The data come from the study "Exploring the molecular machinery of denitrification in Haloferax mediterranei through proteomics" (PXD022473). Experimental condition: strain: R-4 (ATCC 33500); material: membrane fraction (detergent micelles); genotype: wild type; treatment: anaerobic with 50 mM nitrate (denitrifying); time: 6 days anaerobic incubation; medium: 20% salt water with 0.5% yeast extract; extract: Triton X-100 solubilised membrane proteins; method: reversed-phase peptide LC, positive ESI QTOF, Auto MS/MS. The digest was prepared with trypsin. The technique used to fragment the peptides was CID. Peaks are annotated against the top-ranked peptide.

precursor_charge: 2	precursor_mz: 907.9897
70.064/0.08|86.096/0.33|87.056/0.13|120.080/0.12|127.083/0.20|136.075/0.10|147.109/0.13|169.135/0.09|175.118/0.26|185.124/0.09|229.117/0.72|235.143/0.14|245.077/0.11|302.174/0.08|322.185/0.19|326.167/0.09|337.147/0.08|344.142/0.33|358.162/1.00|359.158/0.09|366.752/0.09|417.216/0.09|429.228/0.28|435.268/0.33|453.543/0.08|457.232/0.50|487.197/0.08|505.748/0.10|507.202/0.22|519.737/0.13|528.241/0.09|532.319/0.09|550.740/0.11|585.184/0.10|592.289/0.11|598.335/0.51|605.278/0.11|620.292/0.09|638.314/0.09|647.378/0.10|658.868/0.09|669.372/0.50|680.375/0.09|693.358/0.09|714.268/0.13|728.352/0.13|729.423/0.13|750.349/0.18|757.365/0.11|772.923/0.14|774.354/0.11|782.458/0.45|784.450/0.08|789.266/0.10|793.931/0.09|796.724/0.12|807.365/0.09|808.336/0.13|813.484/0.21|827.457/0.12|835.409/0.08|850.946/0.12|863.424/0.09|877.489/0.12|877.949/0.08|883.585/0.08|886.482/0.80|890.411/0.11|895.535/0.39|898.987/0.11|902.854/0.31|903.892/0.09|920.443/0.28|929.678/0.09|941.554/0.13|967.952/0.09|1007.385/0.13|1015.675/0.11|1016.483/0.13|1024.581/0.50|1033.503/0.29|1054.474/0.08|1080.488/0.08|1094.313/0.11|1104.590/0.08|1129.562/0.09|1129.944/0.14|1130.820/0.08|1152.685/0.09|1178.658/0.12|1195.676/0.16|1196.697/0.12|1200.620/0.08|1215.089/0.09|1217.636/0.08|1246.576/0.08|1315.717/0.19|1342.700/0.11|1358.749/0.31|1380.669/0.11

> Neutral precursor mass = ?
First m/z − 1.00728, then × 2: 1813.965 Da.

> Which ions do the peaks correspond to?
m/z 86.096: immonium L/I
m/z 120.080: immonium F
m/z 136.075: immonium Y
m/z 175.118: y1
m/z 229.117: b2
m/z 245.077: internal DE
m/z 322.185: y2
m/z 344.142: internal DEV
m/z 358.162: b3
m/z 435.268: y3
m/z 457.232: b4
m/z 598.335: y4
m/z 620.292: b5
m/z 669.372: y5
m/z 729.423: y11++
m/z 774.354: b6-NH3
m/z 782.458: y6
m/z 793.931: y12++
m/z 895.535: y7
m/z 898.987: precursor-H2O++
m/z 920.443: b7
m/z 1016.483: b8-NH3
m/z 1024.581: y8
m/z 1033.503: b8
m/z 1129.562: b9-NH3
m/z 1178.658: y9-NH3
m/z 1195.676: y9
m/z 1200.620: b10-NH3
m/z 1217.636: b10
m/z 1358.749: y10

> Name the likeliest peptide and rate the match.
IDEVYK(+43.01)ELLAYLFR
Confidence: 0.90

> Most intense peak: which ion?
The signal at m/z 358.162 corresponds to b3, namely the first 3 residues (IDE), charge 1+.

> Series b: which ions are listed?
b2, b3, b4, b5, b7, b8 and b10.

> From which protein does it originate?
proline dehydrogenase (yusM, I3R1E5), residues 178 to 191.